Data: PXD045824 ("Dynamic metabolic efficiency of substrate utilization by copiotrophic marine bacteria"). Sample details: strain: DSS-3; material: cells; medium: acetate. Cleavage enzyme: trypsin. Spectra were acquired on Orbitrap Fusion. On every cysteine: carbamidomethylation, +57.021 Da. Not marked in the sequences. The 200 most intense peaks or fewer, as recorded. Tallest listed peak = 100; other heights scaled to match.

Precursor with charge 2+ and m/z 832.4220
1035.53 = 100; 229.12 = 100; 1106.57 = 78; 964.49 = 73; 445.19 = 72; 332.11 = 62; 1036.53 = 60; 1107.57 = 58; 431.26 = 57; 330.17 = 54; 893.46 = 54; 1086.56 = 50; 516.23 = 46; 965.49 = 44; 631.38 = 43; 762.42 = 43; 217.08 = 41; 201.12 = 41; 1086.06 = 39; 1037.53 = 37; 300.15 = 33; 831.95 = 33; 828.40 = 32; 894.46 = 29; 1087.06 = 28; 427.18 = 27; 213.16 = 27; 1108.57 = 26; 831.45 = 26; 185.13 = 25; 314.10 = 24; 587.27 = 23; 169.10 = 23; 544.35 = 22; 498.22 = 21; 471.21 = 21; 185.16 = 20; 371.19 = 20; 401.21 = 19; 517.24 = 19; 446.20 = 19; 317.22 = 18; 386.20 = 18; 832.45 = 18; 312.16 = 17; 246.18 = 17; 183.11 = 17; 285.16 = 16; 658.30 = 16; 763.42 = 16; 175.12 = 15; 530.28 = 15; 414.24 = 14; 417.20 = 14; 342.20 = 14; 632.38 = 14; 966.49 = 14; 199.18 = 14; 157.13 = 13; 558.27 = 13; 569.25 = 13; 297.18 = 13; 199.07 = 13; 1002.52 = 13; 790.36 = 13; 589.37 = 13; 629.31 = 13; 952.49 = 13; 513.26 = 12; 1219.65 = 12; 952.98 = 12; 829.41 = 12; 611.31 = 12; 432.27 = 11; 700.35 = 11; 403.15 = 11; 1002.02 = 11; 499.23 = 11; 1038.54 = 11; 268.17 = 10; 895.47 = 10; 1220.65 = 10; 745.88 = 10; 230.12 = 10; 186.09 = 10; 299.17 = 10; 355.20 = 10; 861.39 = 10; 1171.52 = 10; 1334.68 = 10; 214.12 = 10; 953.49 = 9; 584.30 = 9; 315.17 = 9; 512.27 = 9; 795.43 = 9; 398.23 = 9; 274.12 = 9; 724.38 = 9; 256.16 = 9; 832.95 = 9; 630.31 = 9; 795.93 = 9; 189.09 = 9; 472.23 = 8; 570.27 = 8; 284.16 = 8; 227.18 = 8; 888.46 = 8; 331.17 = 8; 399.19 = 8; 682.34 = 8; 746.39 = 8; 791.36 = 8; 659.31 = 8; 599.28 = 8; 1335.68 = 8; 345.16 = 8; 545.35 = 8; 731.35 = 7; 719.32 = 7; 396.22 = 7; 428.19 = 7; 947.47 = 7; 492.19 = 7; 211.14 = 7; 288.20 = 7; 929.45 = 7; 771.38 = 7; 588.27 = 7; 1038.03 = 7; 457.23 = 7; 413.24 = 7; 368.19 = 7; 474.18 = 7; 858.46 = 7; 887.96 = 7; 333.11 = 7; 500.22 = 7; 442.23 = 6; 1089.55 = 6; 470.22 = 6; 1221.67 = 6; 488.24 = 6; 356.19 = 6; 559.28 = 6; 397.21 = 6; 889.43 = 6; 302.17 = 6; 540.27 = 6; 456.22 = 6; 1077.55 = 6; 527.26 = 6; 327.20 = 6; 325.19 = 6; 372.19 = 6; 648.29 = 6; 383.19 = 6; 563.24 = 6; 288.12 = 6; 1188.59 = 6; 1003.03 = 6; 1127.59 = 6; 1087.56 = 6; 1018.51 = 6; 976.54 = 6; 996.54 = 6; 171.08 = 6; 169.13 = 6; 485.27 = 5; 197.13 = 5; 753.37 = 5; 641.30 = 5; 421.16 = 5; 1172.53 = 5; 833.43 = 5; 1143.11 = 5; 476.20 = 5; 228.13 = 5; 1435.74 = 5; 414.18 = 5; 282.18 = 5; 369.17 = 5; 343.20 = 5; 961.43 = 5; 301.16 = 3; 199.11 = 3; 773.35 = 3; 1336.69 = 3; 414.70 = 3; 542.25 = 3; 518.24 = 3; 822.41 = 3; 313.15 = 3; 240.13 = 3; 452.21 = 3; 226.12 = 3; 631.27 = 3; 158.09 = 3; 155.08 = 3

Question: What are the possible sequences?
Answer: LDTDLAAAMMSINAVK, 0.99

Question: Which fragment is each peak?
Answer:
1035.53,y_10
229.12,b_2
1106.57,y_11
964.49,y_9
445.19,b_4
332.11,internal DTD
1036.53,y_10 M+1
1107.57,y_11 M+1
431.26,y_4
330.17,b_3
893.46,y_8
965.49,y_9 M+1
631.38,y_6
762.42,y_7
217.08,internal DT
201.12,a_2
1037.53,y_10 M+2
300.15,internal DLA
894.46,y_8 M+1
427.18,b_4-18
1108.57,y_11 M+2
185.13,internal LA
314.10,internal DTD-18
544.35,y_5
371.19,internal DLAA
401.21,internal TDLA
446.20,b_4 M+1
317.22,y_3
386.20,internal SINA
312.16,b_3-18
246.18,y_2
285.16,internal NAV
763.42,y_7 M+1
530.28,a_5
414.24,y_4-17
417.20,a_4
632.38,y_6 M+1
966.49,y_9 M+2
157.13,internal LA-28
558.27,b_5
199.07,internal DT-18
629.31,b_6
1219.65,y_12
611.31,b_6-18
432.27,y_4 M+1
700.35,b_7
1038.54,y_10 M+3
895.47,y_8 M+2
1220.65,y_12 M+1
230.12,b_2 M+1
186.09,internal NA
299.17,internal INA
1334.68,y_13
214.12,internal AAA
315.17,internal SIN
274.12,internal AAM
256.16,internal LAA
630.31,b_6 M+1
189.09,internal DT-28
331.17,b_3 M+1
682.34,b_7-18
1335.68,y_13 M+1
345.16,internal AAAM
545.35,y_5 M+1
428.19,b_4-18 M+1
947.47,y_9-17
771.38,b_8
333.11,internal DTD M+1
1089.55,y_11-17
559.28,b_5 M+1
302.17,a_3
540.27,b_5-18
327.20,internal LAAA
1018.51,y_10-17
753.37,b_8-18
421.16,internal AMMS
228.13,internal IN
301.16,internal DLA M+1
1336.69,y_13 M+2
158.09,internal NA-28